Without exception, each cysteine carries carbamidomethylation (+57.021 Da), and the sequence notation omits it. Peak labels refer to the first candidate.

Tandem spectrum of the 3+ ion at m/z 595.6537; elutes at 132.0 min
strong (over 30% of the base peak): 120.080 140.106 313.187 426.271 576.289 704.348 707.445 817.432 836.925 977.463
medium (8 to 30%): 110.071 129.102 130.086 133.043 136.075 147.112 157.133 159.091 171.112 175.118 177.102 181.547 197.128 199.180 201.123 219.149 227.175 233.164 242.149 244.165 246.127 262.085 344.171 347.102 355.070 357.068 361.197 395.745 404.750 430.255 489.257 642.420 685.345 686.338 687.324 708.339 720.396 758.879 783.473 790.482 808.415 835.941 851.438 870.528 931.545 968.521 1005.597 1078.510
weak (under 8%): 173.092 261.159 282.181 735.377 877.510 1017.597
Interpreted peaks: C(cam) immonium (133.043), a1 (157.133), W immonium (159.091), y1 (175.118), internal-QI (242.149), internal-TC (262.085), internal-IPA (282.181), b2 (313.187), y2-NH3 (344.171), y2 (361.197), b7-H2O^2 (395.745), b7^2 (404.750), b3 (426.271), y3 (489.257), y4 (576.289), y5-H2O (686.338), y5-NH3 (687.324), y5 (704.348), b6 (707.445), b7-H2O (790.482), y6 (817.432), b8 (968.521), y7 (977.463), y8 (1078.510)
Proposed sequence: K[+56.0262]QIPAITCIQSQWR - 0.60; [+56.0262]-KQIPAITCIQSQWR - 0.15
Same sequence; the site is what is uncertain.

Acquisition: The study's record names Escherichia coli and Homo sapiens. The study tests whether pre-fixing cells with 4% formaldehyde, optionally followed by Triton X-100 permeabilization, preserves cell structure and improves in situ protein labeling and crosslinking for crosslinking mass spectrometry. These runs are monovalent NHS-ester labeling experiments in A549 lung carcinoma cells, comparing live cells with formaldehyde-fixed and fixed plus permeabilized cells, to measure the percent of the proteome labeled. Recorded for this sample: strain: A549; material: cells; treatment: no fixation; dose: 1 mM labeling reagent; time: 30 min labeling; medium: Ham's F-12K with 10% FBS. Enzymatic digestion was performed using trypsin. Mass spectrometer: Orbitrap Eclipse. Fragmentation method: HCD.